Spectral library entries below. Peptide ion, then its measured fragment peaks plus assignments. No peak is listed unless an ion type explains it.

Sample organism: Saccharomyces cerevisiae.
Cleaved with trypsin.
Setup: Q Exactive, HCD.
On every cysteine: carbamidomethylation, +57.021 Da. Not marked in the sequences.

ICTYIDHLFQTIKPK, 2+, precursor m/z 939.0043
129.103: 4418 [y1-H2O]
147.113: 1049 [y1]
226.155: 2915 [y2-H2O]
244.166: 10000 [y2]
246.128: 457 [a2]
274.122: 1751 [b2]
357.160: 568 [b3-H2O]
372.260: 3010 [y3]
375.172: 1283 [b3]
485.347: 433 [y4]
493.230: 506 [int TYID]
520.224: 762 [b4-H2O]
538.235: 851 [b4]
556.334: 422 [y9(2+)]
586.393: 506 [y5]
687.830: 895 [b11-H2O(2+)]
688.329: 928 [b11-NH3(2+)]
696.834: 812 [b11(2+)]
714.451: 648 [y6]
751.925: 809 [y12(2+)]
766.340: 521 [b6]
793.442: 573 [y13-H2O(2+)]
802.451: 1476 [y13(2+)]
861.518: 1987 [y7]
882.469: 2191 [y14(2+)]
903.405: 1240 [b7]
929.998: 1560 [prec-H2O(2+)]
974.613: 550 [y8]
1016.487: 2534 [b8]
1111.663: 1663 [y9]
1163.547: 1880 [b9]
1226.689: 2366 [y10]
1291.620: 1122 [b10]
1339.783: 1401 [y11]
1374.676: 1007 [b11-H2O]
1375.656: 1066 [b11-NH3]
1392.671: 1433 [b11]
1477.755: 619 [a12]
1487.731: 2781 [b12-H2O]
1505.757: 2546 [b12]
1603.878: 1485 [y13]
1633.847: 3301 [b13]
Probability: 99%

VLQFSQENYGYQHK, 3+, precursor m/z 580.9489
120.081: 4236 [immonium F]
129.103: 3357 [y1-H2O]
130.086: 1458 [y1-NH3]
136.076: 10000 [immonium Y]
147.113: 2537 [y1]
185.165: 7051 [a2]
213.160: 2527 [b2]
284.172: 1879 [y2]
341.219: 993 [b3]
412.227: 1033 [y3]
575.279: 824 [prec-NH3(3+)]
627.277: 1884 [y10(2+)]
632.318: 2798 [y5]
692.307: 713 [y11-NH3(2+)]
700.818: 2290 [y11(2+)]
755.840: 2937 [y12-H2O(2+)]
795.381: 1647 [y6]
821.386: 828 [y13(2+)]
909.421: 2034 [y7]
1038.467: 1350 [y8]
1166.515: 834 [y9]
1253.555: 1505 [y10]
Probability: 99%

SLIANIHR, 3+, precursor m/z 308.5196
86.097: 10000 [immonium L/I]
87.056: 646 [immonium N]
110.072: 333 [immonium H]
157.134: 1106 [int IA-CO]
173.129: 6030 [a2]
175.119: 1039 [y1]
185.129: 831 [int IA]
186.088: 194 [int AN]
199.181: 853 [int LI-CO]
201.123: 883 [b2]
227.176: 185 [int LI]
270.157: 427 [y4(2+)]
297.162: 188 [y5-NH3(2+)]
299.172: 277 [int IAN]
305.675: 1171 [y5(2+)]
312.178: 688 [y2]
362.217: 920 [y6(2+)]
425.262: 574 [y3]
522.280: 123 [y4-NH3]
539.306: 1833 [y4]
593.317: 204 [y5-NH3]
610.342: 2354 [y5]
Probability: 99%